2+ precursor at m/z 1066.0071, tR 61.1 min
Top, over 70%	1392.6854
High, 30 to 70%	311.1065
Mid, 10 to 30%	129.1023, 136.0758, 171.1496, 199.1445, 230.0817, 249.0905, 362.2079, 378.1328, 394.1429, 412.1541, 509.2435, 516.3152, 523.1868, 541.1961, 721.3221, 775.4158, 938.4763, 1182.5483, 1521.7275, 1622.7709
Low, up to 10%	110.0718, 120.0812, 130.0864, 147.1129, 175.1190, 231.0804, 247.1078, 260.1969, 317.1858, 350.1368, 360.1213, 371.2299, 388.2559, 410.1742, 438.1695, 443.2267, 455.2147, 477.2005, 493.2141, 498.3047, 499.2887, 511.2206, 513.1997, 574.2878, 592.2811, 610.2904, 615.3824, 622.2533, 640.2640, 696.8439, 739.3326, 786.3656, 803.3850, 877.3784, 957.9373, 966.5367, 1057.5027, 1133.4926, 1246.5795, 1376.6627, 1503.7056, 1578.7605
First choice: VVYM[Oxidation]TEPIDEYC[Carbamidomethyl]VQQLK (very high, 99%)
PTMs: oxidation on M4 and carbamidomethylation on C12 | Molecular formula: C94H147N21O31S2 | Calculated mass: 2130.0013 Da | Share of listed intensity explained: 80%
Marked peaks:
y1-H2O	129.1023
y1-NH3	130.0864
immonium Y	136.0758
y1	147.1129
a2	171.1496
b2	199.1445
int(M[Oxidation]T-H2O)	231.0804
int(M[Oxidation]T)	249.0905
y2	260.1969
int(YM[Oxidation])	311.1065
int(M[Oxidation]TE-H2O)	360.1213
b3	362.2079
y3-NH3	371.2299
int(M[Oxidation]TE)	378.1328
y3	388.2559
int(YM[Oxidation]T-H2O)	394.1429
int(VYM[Oxidation])	410.1742
int(YM[Oxidation]T)	412.1541
int(EPID)	455.2147
y4-H2O	498.3047
y4-NH3	499.2887
b4	509.2435
int(VYM[Oxidation]T)	511.2206
y4	516.3152
int(YM[Oxidation]TE)	541.1961
b5-H2O	592.2811
b5	610.2904
y5	615.3824
y11²⁺	696.8439
b6-H2O	721.3221
b6	739.3326
y6	775.4158
y13-NH3²⁺	803.3850
y7	938.4763
y15-H2O²⁺	957.9373
p-NH3²⁺	1057.5027
y9	1182.5483
y11	1392.6854
y12-H2O	1503.7056
y12	1521.7275
y13	1622.7709

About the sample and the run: Sample origin: Homo sapiens. Recorded for this sample: material: kidney tissue; method: LC-MS/MS, Q Exactive HF. Precursors were fragmented using HCD.